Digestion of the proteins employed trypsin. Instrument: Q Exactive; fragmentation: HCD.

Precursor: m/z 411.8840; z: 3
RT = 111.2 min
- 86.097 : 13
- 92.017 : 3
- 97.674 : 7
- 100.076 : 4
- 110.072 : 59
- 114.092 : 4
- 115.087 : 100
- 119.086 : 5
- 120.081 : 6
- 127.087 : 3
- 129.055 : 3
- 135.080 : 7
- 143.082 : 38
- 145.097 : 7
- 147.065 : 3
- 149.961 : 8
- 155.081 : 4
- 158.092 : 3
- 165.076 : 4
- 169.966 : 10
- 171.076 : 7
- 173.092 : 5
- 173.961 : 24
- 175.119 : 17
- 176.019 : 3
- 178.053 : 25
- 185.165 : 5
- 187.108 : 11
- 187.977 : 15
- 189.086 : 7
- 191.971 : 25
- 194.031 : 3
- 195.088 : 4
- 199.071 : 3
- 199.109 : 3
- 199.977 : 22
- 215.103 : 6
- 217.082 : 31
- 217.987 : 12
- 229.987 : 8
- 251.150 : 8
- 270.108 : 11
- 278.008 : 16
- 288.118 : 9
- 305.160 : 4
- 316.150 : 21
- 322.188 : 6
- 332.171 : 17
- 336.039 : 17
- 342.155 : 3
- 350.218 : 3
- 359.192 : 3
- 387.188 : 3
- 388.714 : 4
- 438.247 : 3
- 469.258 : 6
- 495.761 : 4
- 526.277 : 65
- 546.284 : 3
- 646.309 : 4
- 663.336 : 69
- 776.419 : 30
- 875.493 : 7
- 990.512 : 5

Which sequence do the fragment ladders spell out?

The precursor is at m/z 411.8840, its charge is 3+, and its neutral mass is 1232.630 Da.

Reading the y ions from the C-terminus, with water plus a proton (19.018) as the start:
y1 175.119: +156.101 = R
y2 322.188: +147.069 = F
y3 469.258: +147.070 = F
y4 526.277: +57.019 = G
y5 663.336: +137.059 = H
y6 776.419: +113.083 = L/I
y7 875.493: +99.074 = V
y8 990.512: +115.019 = D
Step from the last y ion to MH+: 243.13 = possibly D + K, or R + S

Reading, N- to C-terminus: [243.13 Da]DVLHGFFR (unresolved stretches are given as masses). L = Leu or Ile.

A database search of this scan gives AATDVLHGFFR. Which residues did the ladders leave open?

243.13 Da is AAT, whose residues add up to 243.122.
The whole peptide comes to 1232.630 Da, against 1232.630 measured.

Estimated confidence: 0.99
Fragment ions:
115.087 → a2
663.336 → y5
526.277 → y4
110.072 → Imm-H
143.082 → b2
217.082 → internal TD
776.419 → y6
316.150 → internal TDV
175.119 → y1
332.171 → y5 2+
86.097 → Imm-L/I
187.108 → internal DV-CO
270.108 → internal ATD-H2O
288.118 → internal ATD
251.150 → internal LH
145.097 → internal AT-CO
875.493 → y7
189.086 → internal TD-CO
469.258 → y3
215.103 → internal DV
322.188 → y2
120.081 → Imm-F
173.092 → internal AT
990.512 → y8
495.761 → y8 2+
195.088 → internal HG
646.309 → y5-NH3
305.160 → y2-NH3
388.714 → y6 2+
155.081 → internal AT-H2O
158.092 → y1-NH3
546.284 → y9 2+
438.247 → y7 2+
350.218 → internal VLH
387.188 → internal ATDV
342.155 → internal HGF
199.071 → internal TD-H2O